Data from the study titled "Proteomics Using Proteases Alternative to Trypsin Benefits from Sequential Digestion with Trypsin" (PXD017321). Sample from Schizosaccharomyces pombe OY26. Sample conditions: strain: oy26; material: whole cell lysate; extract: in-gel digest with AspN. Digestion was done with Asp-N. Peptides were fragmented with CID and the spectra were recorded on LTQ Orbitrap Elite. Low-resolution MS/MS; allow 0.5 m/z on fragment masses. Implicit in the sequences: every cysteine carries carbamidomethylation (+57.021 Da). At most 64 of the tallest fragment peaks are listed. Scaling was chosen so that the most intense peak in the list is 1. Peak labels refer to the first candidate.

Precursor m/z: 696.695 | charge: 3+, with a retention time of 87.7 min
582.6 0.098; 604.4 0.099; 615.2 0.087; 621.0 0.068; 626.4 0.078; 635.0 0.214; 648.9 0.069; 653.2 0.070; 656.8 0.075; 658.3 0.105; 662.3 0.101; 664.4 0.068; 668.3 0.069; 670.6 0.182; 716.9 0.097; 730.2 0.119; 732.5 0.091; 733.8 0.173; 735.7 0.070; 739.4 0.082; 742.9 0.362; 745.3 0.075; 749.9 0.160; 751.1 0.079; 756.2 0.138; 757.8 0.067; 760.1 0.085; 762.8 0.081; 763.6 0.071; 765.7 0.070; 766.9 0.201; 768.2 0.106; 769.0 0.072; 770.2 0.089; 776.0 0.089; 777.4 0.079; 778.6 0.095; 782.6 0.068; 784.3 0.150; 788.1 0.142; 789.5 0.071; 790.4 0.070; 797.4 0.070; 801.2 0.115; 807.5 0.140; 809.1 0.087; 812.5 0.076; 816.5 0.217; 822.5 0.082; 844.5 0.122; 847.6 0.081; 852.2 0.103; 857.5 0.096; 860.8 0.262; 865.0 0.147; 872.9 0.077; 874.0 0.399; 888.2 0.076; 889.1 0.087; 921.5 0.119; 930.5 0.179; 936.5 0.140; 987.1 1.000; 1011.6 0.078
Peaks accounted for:
730.2	y7
801.2	y8
742.9	y14^2
816.5	y15^2
874.0	y16^2
930.5	y17^2
936.5	b17^2
987.1	y18^2 or b18^2
Leading candidate: DLIDFSETRPLAQASRATP (99%)
Modified residues: none | Elemental formula: C90H146N26O31 | Theoretical neutral mass: 2087.0647 Da | Bonds covered: 7 of 18 | Neutral mass: 2087.063 Da | Residues the ladder does not order: D1-L2, S6-L11, Q13-A17, T18-P19